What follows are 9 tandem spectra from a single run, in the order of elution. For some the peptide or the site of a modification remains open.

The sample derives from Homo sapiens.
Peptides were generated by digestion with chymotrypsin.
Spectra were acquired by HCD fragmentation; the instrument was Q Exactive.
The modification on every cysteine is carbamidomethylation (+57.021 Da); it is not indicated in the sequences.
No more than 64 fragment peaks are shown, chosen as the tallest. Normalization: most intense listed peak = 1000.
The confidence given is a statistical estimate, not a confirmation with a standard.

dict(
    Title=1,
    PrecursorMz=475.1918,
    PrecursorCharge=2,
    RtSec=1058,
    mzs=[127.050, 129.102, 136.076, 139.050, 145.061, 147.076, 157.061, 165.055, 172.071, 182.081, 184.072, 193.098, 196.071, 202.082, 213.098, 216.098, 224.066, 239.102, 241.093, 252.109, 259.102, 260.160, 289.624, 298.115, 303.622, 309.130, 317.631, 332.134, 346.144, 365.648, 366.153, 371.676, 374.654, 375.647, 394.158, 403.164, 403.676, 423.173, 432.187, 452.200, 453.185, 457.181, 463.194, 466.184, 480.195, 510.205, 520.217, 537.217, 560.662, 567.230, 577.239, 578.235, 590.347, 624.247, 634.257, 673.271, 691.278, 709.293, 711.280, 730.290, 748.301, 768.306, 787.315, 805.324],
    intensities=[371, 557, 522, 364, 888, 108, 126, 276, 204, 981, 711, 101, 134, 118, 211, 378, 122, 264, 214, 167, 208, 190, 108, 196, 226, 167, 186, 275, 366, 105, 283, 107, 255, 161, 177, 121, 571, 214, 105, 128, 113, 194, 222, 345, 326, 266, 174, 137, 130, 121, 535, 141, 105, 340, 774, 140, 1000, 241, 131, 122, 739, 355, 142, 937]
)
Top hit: GSGGGGGGHGSY
Conf.: probable
Other candidates: SGGGGGGHGSYG - outside chance
Mass error: +0.5 ppm; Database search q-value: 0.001; Order not fixed by the main ion series: G1-S2, G10-S11
Annotated peaks, assuming the first: 127.050 (b2-H2O), 136.076 (immonium Y), 145.061 (b2), 172.071 (int GGG), 182.081 (y1), 184.072 (b3-H2O), 202.082 (b3), 241.093 (b4-H2O), 252.109 (int GGH), 259.102 (b4), 298.115 (b5-H2O), 303.622 (b9-H2O(2+)), 309.130 (int GGGH), 317.631 (y7(2+)), 332.134 (b10-H2O(2+)), 346.144 (y8(2+)), 365.648 (y9-H2O(2+)), 374.654 (y9(2+)), 375.647 (b11-H2O(2+)), 394.158 (y10-H2O(2+)), 403.164 (y10(2+)), 463.194 (y4), 466.184 (parent-H2O(2+)), 520.217 (y5), 577.239 (y6), 624.247 (b9), 634.257 (y7), 673.271 (y8-H2O), 691.278 (y8), 730.290 (y9-H2O), 748.301 (y9), 768.306 (b11), 787.315 (y10-H2O), 805.324 (y10)

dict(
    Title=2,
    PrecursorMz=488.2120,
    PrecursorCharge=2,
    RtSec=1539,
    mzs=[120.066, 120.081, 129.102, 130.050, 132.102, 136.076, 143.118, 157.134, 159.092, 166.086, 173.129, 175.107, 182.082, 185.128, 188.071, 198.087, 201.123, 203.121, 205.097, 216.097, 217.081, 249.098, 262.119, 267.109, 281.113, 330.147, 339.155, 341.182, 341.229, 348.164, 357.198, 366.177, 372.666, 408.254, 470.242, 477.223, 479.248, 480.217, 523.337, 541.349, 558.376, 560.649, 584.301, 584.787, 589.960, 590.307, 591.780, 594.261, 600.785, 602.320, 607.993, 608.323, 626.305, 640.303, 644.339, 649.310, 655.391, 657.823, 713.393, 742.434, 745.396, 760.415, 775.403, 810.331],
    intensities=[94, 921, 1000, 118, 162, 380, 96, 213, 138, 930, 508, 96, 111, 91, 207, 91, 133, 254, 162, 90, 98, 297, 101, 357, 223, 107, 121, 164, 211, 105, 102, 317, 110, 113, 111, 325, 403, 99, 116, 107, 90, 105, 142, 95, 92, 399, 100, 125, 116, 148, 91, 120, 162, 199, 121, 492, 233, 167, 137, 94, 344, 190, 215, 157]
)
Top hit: EHVNNTDF
Conf.: probable
Mass error: +0.1 ppm; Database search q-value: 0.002; Order not fixed by the main ion series: E1-H2
Annotated peaks: 120.081 (immonium F), 166.086 (y1), 249.098 (b2-H2O), 267.109 (b2), 281.113 (y2), 339.155 (b6-H2O(2+)), 348.164 (b6(2+)), 366.177 (b3), 480.217 (b4), 594.261 (b5), 810.331 (b7)

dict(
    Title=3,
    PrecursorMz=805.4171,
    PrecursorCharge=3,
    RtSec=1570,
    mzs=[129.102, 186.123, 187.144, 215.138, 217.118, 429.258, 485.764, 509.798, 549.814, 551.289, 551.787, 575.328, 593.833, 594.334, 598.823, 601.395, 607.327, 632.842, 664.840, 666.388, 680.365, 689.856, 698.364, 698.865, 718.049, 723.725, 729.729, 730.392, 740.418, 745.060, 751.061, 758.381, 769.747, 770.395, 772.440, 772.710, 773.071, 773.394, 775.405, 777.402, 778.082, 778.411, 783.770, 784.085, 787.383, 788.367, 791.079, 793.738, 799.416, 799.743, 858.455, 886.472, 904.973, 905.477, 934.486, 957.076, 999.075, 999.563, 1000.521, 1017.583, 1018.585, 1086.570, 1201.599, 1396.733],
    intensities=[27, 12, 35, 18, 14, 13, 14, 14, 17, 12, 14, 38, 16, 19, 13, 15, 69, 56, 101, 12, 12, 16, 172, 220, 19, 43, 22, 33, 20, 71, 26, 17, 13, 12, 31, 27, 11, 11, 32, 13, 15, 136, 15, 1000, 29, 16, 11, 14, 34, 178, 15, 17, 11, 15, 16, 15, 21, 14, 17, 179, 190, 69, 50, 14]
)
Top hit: NVRSM[+15.9949]PIRKDDEVQVVRGHY
Conf.: probable
Mass error: +0.4 ppm; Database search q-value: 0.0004; Order not fixed by the main ion series: N1-R8, E12-V13, V15-Y20
Annotated peaks: 186.123 (a2), 485.764 (b8(2+)), 549.814 (b9(2+)), 598.823 (b10-NH3(2+)), 607.327 (b10(2+)), 664.840 (b11(2+)), 730.392 (y6), 770.395 (b13-NH3(2+)), 784.085 (parent-CH4SO(3+)), 799.416 (parent-H2O(3+)), 799.743 (parent-NH3(3+)), 858.455 (y7), 1086.570 (y9), 1201.599 (y10)

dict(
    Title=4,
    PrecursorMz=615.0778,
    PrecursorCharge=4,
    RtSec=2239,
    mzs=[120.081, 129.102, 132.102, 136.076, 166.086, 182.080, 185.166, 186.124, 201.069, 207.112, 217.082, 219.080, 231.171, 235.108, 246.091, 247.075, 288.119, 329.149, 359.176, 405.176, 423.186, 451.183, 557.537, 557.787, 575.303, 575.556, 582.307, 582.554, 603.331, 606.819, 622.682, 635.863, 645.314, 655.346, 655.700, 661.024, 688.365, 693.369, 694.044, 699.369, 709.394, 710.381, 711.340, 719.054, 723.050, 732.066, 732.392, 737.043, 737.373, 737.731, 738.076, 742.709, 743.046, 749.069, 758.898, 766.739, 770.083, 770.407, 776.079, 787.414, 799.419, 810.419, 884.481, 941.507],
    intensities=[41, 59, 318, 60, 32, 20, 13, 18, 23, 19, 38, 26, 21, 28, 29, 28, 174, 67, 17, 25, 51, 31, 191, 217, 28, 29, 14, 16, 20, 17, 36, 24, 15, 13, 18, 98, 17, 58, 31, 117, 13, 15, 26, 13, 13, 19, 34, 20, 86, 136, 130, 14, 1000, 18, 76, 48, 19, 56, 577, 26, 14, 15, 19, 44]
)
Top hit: MDDTSRSIIRNVKGPVREGDVL
Conf.: probable
Mass error: +0.6 ppm; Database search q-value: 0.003; Order not fixed by the main ion series: M1-D2, D3-N11, V12-K13, P15-V16, R17-D20
Annotated peaks: 132.102 (y1), 186.124 (int KG), 217.082 (int DT), 219.080 (a2), 231.171 (y2), 247.075 (b2), 645.314 (b11(2+)), 688.365 (y6), 737.731 (y20(3+)), 743.046 (b20(3+)), 758.898 (b13(2+)), 770.407 (y7-NH3), 776.079 (b21(3+)), 787.414 (b14(2+)), 884.481 (y8), 941.507 (y9)

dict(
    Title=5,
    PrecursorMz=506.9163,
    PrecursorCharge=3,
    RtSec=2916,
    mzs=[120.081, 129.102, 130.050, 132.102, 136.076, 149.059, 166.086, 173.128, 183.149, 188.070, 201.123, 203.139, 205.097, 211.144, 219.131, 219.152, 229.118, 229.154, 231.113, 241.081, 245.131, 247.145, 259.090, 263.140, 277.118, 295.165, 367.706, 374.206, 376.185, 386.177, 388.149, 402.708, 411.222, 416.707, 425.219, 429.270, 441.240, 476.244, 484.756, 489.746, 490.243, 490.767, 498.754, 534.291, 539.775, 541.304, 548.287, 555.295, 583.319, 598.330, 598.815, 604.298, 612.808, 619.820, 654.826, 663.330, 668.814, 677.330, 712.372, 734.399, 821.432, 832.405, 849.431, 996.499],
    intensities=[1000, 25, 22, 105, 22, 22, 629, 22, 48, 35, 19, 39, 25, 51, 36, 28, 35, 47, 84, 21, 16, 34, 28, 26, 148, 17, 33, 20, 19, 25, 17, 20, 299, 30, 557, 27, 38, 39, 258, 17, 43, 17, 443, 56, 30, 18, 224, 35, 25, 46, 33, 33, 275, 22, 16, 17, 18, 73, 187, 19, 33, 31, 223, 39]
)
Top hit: DNRLVNHFVEEF
Conf.: secure
Mass error: +0.5 ppm; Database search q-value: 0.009; Order not fixed by the main ion series: D1-R3, L4-V5
Annotated peaks: 120.081 (immonium F), 166.086 (y1), 201.123 (int VE-CO), 229.118 (int VE), 241.081 (int EE-H2O), 247.145 (int FV), 259.090 (int EE), 277.118 (y2-H2O), 376.185 (int FVE), 386.177 (b3), 416.707 (b7-NH3(2+)), 425.219 (b7(2+)), 489.746 (b8-H2O(2+)), 490.243 (b8-NH3(2+)), 498.754 (b8(2+)), 539.775 (b9-NH3(2+)), 548.287 (b9(2+)), 598.330 (b5), 604.298 (b10-NH3(2+)), 612.808 (b10(2+)), 668.814 (b11-NH3(2+)), 677.330 (b11(2+)), 712.372 (b6), 821.432 (a7), 832.405 (b7-NH3), 849.431 (b7), 996.499 (b8)

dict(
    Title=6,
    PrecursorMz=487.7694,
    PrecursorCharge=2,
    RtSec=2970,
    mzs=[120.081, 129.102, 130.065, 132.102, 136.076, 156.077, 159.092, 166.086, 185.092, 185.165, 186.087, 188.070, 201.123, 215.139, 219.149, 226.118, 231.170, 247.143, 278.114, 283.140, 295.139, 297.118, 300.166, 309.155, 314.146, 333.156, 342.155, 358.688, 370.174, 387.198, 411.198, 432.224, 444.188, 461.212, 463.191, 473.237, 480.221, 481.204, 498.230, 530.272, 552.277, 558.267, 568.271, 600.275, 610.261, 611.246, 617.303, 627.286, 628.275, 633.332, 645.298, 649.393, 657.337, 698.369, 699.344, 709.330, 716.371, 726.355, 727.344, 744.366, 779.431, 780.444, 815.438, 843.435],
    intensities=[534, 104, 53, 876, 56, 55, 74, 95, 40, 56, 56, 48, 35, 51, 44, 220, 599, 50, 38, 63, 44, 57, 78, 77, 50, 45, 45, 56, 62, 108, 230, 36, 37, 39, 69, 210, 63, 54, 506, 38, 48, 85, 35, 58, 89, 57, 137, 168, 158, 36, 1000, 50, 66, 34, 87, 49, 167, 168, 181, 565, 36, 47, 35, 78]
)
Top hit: SPQGQFVVL
Conf.: secure
Mass error: +1.0 ppm; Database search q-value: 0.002; Order not fixed by the main ion series: S1-P2, Q3-G4
Annotated peaks: 120.081 (immonium F), 132.102 (y1), 185.092 (b2), 186.087 (int QG), 219.149 (int FV-CO), 226.118 (int PQ), 231.170 (y2), 247.143 (int FV), 283.140 (int PQG), 295.139 (b3-H2O), 314.146 (int QGQ), 333.156 (int GQF), 370.174 (b4), 411.198 (int PQGQ), 432.224 (int GQFV), 461.212 (int QGQF), 480.221 (b5-H2O), 481.204 (b5-NH3), 498.230 (b5), 558.267 (int PQGQF), 617.303 (a6), 627.286 (b6-H2O), 628.275 (b6-NH3), 645.298 (b6), 657.337 (int PQGQFV), 716.371 (a7), 726.355 (b7-H2O), 727.344 (b7-NH3), 744.366 (b7), 815.438 (a8), 843.435 (b8)

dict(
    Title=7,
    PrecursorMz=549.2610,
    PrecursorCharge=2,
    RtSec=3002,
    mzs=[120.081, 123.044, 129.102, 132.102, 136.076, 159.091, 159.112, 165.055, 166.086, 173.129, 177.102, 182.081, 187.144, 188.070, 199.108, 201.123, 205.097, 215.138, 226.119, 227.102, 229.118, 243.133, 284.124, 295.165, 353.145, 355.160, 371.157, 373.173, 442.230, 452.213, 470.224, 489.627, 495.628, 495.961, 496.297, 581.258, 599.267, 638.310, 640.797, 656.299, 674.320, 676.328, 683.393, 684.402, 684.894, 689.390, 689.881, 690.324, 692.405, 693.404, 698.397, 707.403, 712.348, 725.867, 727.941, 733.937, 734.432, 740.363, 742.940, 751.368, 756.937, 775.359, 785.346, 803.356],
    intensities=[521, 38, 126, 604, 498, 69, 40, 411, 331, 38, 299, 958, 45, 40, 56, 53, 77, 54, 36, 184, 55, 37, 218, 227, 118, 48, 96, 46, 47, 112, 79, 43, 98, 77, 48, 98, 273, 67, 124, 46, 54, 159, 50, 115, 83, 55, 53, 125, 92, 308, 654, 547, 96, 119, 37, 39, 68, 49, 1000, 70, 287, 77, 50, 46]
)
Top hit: GFPEGSVELY
Conf.: favoured
Annotated peaks: 120.081 (immonium F), 136.076 (immonium Y), 177.102 (a2), 182.081 (y1), 205.097 (b2), 284.124 (int PEG), 295.165 (y2), 371.157 (int PEGS), 373.173 (int EGSV), 470.224 (int PEGSV), 599.267 (int PEGSVE), 656.299 (b7-H2O), 674.320 (b7), 775.359 (a8), 785.346 (b8-H2O), 803.356 (b8)

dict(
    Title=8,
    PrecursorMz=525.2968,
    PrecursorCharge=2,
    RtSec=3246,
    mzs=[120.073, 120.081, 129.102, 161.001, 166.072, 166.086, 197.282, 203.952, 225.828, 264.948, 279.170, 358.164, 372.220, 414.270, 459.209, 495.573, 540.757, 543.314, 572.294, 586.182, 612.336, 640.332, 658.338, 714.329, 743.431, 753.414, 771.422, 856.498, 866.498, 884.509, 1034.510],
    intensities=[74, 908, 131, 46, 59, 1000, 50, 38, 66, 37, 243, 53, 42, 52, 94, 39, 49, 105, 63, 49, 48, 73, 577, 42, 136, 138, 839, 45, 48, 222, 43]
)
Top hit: KATIEDILF
Conf.: secure
Mass error: -1.3 ppm; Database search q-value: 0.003; Order not fixed by the main ion series: K1-I4
Annotated peaks: 120.081 (immonium F), 166.086 (y1), 279.170 (y2), 414.270 (b4), 459.209 (int TIED), 543.314 (b5), 640.332 (b6-H2O), 658.338 (b6), 743.431 (a7), 753.414 (b7-H2O), 771.422 (b7), 866.498 (b8-H2O), 884.509 (b8)

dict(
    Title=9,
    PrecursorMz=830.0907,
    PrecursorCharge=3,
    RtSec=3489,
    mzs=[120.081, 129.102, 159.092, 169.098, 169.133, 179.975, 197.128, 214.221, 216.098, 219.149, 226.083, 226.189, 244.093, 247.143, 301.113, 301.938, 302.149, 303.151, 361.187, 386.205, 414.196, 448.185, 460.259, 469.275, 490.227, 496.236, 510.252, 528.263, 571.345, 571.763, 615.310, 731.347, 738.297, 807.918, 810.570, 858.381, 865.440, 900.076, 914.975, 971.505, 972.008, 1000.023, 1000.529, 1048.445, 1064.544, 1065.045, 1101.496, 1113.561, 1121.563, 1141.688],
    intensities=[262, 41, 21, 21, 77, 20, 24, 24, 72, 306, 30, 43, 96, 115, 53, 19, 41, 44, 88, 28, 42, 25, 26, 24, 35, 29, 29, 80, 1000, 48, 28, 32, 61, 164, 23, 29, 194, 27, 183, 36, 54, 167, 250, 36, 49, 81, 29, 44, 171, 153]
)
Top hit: FVNEGLVDGWDDPRFPTVRGVL
Conf.: probable
Mass error: -1.8 ppm; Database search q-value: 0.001; Order not fixed by the main ion series: F1-V2, G9-D12, P13-L22
Annotated peaks: 120.081 (immonium F), 159.092 (immonium W), 216.098 (int NE-CO), 219.149 (a2), 226.083 (int NE-H2O), 244.093 (int NE), 247.143 (b2), 301.113 (int NEG), 361.187 (b3), 414.196 (int NEGL), 490.227 (b4), 571.345 (y10(2+)), 807.918 (y14(2+)), 865.440 (y15(2+)), 914.975 (y16(2+)), 971.505 (y17(2+)), 972.008 (y17(2+)+i), 1000.023 (y18(2+)), 1000.529 (y18(2+)+i), 1064.544 (y19(2+)), 1065.045 (y19(2+)+i), 1121.563 (y20(2+)), 1141.688 (y10)